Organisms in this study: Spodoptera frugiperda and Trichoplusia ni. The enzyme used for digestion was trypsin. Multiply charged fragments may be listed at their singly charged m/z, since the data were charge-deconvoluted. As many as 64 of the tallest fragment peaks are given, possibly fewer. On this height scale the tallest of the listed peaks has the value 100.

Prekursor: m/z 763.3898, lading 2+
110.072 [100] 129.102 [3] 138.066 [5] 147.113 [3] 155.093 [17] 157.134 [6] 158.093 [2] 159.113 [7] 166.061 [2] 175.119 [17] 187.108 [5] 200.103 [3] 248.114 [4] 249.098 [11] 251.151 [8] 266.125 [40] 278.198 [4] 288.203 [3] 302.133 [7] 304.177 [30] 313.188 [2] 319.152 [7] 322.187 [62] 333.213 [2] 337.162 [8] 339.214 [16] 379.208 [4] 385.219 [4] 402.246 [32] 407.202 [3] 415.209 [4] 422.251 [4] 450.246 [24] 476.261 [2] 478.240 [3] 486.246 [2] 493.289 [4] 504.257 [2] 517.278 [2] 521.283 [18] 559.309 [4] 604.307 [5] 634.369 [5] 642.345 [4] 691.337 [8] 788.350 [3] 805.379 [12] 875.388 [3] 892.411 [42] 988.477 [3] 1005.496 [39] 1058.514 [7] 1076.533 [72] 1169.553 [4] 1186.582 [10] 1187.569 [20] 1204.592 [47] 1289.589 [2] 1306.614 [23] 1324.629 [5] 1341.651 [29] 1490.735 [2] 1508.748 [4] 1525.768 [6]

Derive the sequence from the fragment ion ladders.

The precursor's neutral mass is 1524.765 Da, given m/z 763.3898 and charge 2+.

Beginning at water plus a proton (19.018), read the y ions from the C-terminus:
y1 175.119: +156.101 = R
y2 288.203: +113.084 = L/I
y3 402.246: +114.043 = N
y4 517.278: +115.032 = D
y5 604.307: +87.029 = S
y6 691.337: +87.030 = S
y7 805.379: +114.042 = N
y8 892.411: +87.032 = S
y9 1005.496: +113.085 = L/I
y10 1076.533: +71.037 = A
y11 1204.592: +128.059 = Q
y12 1341.651: +137.059 = H
Last y ion to whole peptide (MH+): 184.12 = a gap that may be A + L/I (this step gives no order)

b ions read from the N-terminal end; the starting point is a proton (1.007):
b(n) 322.187: +321.180 = an open gap
b(n) 450.246: +128.059 = Q
b(n) 521.283: +71.037 = A
b(n) 634.369: +113.086 = L/I

What the steps support is [184.12 Da]HQALSNSSDNLR; they leave the rest open. Leu and Ile weigh the same, so both are written L.

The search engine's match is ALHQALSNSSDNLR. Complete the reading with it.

184.12 = AL (calculated 184.121)
Its calculated mass is 1524.764 Da, and the precursor gives 1524.765.

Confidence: secure
Peak identities:
* 175.119 = y1
* 288.203 = y2
* 402.246 = y3
* 517.278 = y4
* 604.307 = y5
* 691.337 = y6
* 805.379 = y7
* 892.411 = y8
* 1005.496 = y9
* 1076.533 = y10
* 1204.592 = y11
* 1341.651 = y12
* 322.187 = b3
* 450.246 = b4
* 521.283 = b5
* 634.369 = b6
* 158.093 = y1-17
* 385.219 = y3-17
* 788.350 = y7-17
* 875.388 = y8-17
* 988.477 = y9-17
* 1058.514 = y10-18
* 1186.582 = y11-18
* 1187.569 = y11-17
* 1324.629 = y12-17
* 304.177 = b3-18
* 504.257 = b5-17
* 157.134 = a2
* 422.251 = a4
* 493.289 = a5
* 1525.768 = parent
* 200.103 = internal QA
* 251.151 = internal LH
* 266.125 = internal HQ
* 313.188 = internal QAL
* 337.162 = internal HQA
* 379.208 = internal LHQ
* 110.072 = immonium H